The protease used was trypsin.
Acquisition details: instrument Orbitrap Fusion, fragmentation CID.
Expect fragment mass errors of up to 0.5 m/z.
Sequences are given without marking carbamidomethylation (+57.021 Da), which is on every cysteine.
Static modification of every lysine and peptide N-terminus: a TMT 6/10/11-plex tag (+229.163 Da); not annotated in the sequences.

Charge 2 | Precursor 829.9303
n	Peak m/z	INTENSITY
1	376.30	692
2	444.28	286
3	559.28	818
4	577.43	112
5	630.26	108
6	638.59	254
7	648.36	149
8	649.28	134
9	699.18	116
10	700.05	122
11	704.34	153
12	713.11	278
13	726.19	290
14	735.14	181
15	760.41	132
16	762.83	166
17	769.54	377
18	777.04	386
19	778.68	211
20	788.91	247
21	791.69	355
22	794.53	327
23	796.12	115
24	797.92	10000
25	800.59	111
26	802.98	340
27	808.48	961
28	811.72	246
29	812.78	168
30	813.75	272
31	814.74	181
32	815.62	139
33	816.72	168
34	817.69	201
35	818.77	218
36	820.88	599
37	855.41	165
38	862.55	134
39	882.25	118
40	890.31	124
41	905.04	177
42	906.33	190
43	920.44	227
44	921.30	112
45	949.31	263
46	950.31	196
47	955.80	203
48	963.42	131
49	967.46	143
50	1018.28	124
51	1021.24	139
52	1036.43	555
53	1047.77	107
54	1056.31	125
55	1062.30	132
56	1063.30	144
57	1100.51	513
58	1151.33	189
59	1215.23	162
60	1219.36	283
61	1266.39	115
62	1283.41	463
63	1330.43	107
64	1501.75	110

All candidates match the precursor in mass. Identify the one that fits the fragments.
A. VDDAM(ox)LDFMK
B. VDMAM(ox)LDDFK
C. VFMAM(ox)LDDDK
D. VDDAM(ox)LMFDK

D

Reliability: 0.99
Identified fragments:
ion	m/z
y1	376.30
y3	638.59
y4	769.54
y7	1100.51
b2	444.28
b3	559.28
b9	1283.41
precursor-H2O²⁺	820.88